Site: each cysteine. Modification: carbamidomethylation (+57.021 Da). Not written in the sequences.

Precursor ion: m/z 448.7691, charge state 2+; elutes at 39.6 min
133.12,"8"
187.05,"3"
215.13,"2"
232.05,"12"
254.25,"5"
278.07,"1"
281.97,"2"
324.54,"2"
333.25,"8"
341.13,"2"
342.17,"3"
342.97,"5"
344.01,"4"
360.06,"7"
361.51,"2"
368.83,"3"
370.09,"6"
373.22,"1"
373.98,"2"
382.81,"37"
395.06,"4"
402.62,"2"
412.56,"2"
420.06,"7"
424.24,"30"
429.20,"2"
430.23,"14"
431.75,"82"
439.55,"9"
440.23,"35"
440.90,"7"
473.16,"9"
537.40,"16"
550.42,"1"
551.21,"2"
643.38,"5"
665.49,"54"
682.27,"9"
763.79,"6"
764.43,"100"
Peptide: RPGIIQVN
P(correct): 99%
Calculated mass: 895.5240 Da
Matched intensity: 65%
Backbone bonds with an ion: 5 of 7
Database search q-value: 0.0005
Protein match: Uncharacterized protein (NPIL_96511, A0A8X6PXK8)
Protein's organism: Nephila pilipes
Cleavage: one end was not made by the enzyme
Peak assignments: 133.12 y1, 215.13 y2-NH3, 232.05 y2, 254.25 b2, 333.25 b6++, 342.17 y3-H2O, 360.06 y3, 382.81 b7++, 424.24 b4, 440.23 precursor-H2O++, 473.16 y4, 537.40 b5, 643.38 y6, 665.49 b6, 764.43 b7

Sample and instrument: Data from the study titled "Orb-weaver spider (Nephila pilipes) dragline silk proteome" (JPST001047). The sample comes from Nephila pilipes. Peptides were produced with trypsin as the protease. Instrument used: LTQ Orbitrap. MS2 resolution: low (0.5 m/z tolerance).